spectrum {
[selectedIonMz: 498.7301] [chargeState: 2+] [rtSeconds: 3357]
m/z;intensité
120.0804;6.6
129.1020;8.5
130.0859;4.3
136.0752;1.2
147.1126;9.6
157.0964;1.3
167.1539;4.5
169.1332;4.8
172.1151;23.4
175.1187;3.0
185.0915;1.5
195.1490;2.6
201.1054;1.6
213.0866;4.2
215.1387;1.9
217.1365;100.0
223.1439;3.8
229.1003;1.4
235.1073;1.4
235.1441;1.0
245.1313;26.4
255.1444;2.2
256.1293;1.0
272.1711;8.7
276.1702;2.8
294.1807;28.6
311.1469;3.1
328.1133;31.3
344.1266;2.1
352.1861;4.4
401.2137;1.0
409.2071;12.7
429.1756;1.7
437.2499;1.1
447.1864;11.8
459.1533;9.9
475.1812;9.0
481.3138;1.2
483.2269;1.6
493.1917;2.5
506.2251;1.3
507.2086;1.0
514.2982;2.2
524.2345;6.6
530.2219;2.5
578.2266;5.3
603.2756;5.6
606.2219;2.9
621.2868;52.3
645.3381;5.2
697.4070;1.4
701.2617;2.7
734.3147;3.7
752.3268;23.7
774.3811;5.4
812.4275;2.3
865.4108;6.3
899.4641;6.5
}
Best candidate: MLMPDDFK
Reliability: very strong, 99%
Could also be: none
Modified residues: none | Formula: C44H69N9O13S2 | Observed mass: 995.446 Da | Residues the ladder does not order: none
Fragment annotation: 147.1126 is y1 | 294.1807 is y2 | 409.2071 is y3 | 524.2345 is y4 | 621.2868 is y5 | 311.1469 is y5++ | 752.3268 is y6 | 865.4108 is y7 | 245.1313 is b2 | 129.1020 is y1-H2O | 130.0859 is y1-NH3 | 276.1702 is y2-H2O | 506.2251 is y4-H2O | 507.2086 is y4-NH3 | 603.2756 is y5-H2O | 734.3147 is y6-H2O | 217.1365 is a2 | 185.0915 is int(PD-CO) | 201.1054 is int(MP-CO) | 213.0866 is int(PD) | 229.1003 is int(MP) | 328.1133 is int(PDD) | 344.1266 is int(MPD) | 459.1533 is int(MPDD) | 475.1812 is int(PDDF) | 120.0804 is immonium F

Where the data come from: The specimen is from Homo sapiens. Dissociation method: HCD.